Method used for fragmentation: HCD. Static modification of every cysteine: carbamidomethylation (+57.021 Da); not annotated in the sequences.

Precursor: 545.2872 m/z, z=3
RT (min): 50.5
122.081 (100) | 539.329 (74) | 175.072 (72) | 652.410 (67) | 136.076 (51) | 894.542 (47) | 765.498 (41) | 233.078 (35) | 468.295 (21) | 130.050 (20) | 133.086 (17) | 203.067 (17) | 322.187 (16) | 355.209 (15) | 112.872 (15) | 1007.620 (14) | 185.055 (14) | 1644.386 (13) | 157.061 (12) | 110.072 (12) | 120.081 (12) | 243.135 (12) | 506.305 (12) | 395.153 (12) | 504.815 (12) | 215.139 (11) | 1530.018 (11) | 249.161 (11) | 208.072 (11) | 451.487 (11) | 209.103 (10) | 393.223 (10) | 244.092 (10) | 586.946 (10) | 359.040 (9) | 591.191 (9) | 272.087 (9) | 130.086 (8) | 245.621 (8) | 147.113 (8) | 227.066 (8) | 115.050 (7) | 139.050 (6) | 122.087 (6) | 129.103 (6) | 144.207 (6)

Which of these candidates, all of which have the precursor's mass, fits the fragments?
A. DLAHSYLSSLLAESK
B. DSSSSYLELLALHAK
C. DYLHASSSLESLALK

Answer: B, DSSSSYLELLALHAK. Compare the matched b and y ions: 1 for A, 9 for B and 1 for C.

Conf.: confident, 99%
Fragment ions: 110.072 is immonium H, 129.103 is y1-H2O+, 130.086 is y1-NH3+, 136.076 is immonium Y, 147.113 is y1+, 175.072 is a2+, 185.055 is b2-H2O+, 203.067 is b2+, 209.103 is int(HA), 215.139 is int(LE-CO), 243.135 is int(LE), 272.087 is b3-H2O+, 322.187 is int(ALH), 355.209 is y3+, 393.223 is int(ALHA), 468.295 is y4+, 539.329 is y5+, 652.410 is y6+, 765.498 is y7+, 894.542 is y8+, 1007.620 is y9+